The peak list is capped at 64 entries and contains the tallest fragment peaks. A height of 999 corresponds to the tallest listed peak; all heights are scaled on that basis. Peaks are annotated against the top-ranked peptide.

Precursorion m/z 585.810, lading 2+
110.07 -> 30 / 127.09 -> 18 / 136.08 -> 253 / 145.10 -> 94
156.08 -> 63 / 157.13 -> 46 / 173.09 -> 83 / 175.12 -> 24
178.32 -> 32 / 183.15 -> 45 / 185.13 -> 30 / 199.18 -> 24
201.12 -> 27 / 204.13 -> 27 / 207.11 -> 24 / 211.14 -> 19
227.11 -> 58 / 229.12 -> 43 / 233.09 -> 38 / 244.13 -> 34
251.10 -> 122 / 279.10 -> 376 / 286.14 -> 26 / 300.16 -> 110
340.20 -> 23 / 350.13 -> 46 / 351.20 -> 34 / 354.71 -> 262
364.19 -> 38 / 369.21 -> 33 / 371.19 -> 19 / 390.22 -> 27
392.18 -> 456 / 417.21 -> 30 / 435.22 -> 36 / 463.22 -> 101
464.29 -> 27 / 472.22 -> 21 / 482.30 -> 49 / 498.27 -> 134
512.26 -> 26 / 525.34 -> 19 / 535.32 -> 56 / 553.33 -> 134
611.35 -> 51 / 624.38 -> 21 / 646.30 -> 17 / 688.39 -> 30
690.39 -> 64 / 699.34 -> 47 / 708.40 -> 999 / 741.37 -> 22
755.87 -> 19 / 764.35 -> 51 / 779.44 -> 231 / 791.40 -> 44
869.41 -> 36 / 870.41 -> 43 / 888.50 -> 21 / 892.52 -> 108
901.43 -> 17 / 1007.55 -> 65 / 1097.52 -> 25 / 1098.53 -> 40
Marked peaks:
mz,ion
156.08,y1 +H
227.11,y2 +A
340.20,y3 +I
498.27,y5 +GT
611.35,y6 +I
708.40,y7 +P
354.71,y7^2+
779.44,y8 +A
390.22,y8^2+
892.52,y9 +L
1007.55,y10 +D
279.10,b2 +YD
392.18,b3 +L
463.22,b4 +A
690.39,y7-18
251.10,a2
364.19,a3
435.22,a4
157.13,int LA-28
183.15,int PI-28
185.13,int LA
201.12,int DL-28
211.14,int PI
229.12,int DL
300.16,int DLA
369.21,int PIGT
482.30,int PIGTI
553.33,int PIGTIA
110.07,imm. H
136.08,imm. Y
Call: YDLAPIGTIAH 99%
Intensity explained: 78%
Backbone bonds with an ion: 9 of 10
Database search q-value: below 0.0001
Specificity: one end was not made by the enzyme

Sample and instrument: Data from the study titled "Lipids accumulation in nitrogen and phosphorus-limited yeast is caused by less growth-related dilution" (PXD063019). Species in the dataset: Yarrowia lipolytica and Rhodotorula toruloides. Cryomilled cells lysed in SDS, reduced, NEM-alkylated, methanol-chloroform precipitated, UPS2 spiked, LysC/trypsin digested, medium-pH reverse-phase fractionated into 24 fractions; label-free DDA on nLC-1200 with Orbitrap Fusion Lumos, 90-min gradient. Cleavage enzyme: trypsin. MS2 fragmentation method: HCD.